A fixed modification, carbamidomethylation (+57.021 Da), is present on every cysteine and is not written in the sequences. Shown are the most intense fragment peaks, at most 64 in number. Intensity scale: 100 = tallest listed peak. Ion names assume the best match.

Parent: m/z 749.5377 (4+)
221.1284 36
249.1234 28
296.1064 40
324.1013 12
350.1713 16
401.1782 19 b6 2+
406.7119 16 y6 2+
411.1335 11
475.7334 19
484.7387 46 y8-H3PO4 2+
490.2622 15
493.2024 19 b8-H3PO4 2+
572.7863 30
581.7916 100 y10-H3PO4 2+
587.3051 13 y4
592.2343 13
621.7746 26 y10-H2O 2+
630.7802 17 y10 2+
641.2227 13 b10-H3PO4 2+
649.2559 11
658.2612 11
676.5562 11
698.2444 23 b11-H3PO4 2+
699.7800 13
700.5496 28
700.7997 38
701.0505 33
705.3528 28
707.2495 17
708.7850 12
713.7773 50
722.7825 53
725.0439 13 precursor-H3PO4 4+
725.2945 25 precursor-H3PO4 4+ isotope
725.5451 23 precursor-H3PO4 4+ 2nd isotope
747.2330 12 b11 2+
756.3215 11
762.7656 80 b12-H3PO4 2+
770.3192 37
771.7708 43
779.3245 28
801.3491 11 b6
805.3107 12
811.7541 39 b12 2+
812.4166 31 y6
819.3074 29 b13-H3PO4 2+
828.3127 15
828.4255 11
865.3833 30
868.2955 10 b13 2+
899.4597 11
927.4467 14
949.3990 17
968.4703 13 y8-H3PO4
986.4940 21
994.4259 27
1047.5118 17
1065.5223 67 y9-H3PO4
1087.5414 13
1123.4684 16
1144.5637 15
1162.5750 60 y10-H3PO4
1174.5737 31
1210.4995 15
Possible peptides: {"RREEDDS(+79.97)DS(+79.97)ENELPPS(+79.97)SPQQHFR": 0.55, "RREEDDS(+79.97)DS(+79.97)ENELPPSS(+79.97)PQQHFR": 0.40}
The fragments leave the site open.
From protein: DNA replication licensing factor MCM2 (MCM2, P29469)
Position in protein: 8-30
Taxon: Saccharomyces cerevisiae
Observed mass: 2994.122 Da

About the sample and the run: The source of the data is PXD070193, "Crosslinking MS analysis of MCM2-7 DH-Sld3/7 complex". Taxonomy: Saccharomyces cerevisiae. Experimental condition: run type: fraction series; material: purified MCM2-7 double hexamer-Sld3/Sld7 protein complex; treatment: BS3 crosslinking; dose: 5 mM BS3; extract: tryptic peptides, size exclusion enriched crosslinked peptides; fraction: SEC fraction 10. Protease for the digest: trypsin. Acquisition was done on Orbitrap Fusion Lumos.